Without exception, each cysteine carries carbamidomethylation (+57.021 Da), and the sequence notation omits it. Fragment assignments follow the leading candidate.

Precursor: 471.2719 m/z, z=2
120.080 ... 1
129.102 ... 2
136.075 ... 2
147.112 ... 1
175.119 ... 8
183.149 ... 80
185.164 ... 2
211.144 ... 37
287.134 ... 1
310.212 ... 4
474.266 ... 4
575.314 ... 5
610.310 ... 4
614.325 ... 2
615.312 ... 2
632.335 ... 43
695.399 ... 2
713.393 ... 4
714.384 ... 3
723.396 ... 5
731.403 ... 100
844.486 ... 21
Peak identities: 175.119 y1 +R, 474.266 y4 +GIE, 575.314 y5 +T, 632.335 y6 +G, 731.403 y7 +V, 844.486 y8 +I, 211.144 b2 +PI, 310.212 b3 +V, 287.134 y2-NH3, 614.325 y6-H2O, 615.312 y6-NH3, 713.393 y7-H2O, 183.149 a2
Match: PIVGTGIER
Conf.: 99%
Mods: none
Elemental formula: C41H72N12O13
Calculated monoisotopic mass: 940.5342 Da
Explained intensity: 93%
Precursor neutral mass: 940.529 Da
Cleavage: one end was not made by the enzyme

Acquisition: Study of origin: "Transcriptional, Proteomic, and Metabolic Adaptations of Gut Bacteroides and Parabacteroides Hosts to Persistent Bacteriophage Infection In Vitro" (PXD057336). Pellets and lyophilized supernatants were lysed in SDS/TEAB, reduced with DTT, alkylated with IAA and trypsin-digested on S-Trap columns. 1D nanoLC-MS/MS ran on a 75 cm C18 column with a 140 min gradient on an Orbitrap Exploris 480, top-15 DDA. Enzyme used for proteolysis: trypsin. MS2 spectra: HCD, acquired on Orbitrap Exploris 480.